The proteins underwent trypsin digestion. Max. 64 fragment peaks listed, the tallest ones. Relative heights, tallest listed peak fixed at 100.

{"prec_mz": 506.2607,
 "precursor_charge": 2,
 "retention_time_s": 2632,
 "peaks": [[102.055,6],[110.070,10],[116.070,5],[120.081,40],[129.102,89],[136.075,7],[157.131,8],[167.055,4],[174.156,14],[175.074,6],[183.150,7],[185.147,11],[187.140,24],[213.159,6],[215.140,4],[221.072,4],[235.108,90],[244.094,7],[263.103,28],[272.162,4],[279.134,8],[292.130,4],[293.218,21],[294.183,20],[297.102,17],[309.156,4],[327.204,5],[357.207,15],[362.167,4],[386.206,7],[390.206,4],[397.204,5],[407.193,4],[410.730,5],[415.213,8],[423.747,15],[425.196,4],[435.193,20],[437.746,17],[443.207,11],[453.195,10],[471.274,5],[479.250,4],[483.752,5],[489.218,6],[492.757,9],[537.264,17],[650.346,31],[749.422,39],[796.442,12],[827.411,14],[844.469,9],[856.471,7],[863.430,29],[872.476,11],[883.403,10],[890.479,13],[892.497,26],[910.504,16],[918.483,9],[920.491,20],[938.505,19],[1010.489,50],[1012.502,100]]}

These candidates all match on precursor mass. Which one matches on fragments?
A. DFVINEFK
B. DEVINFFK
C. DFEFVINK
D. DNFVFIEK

A
The b and y ions that match come to 6 for A, 1 for B, 2 for C and 0 for D.

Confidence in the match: 0.95
Marked peaks:
mz,ion
102.055,immonium E
120.081,immonium F
129.102,y(1)-18
235.108,a(2)
263.103,b(2)
294.183,y(2)
327.204,int. VIN
362.167,b(3)
537.264,y(4)
650.346,y(5)
749.422,y(6)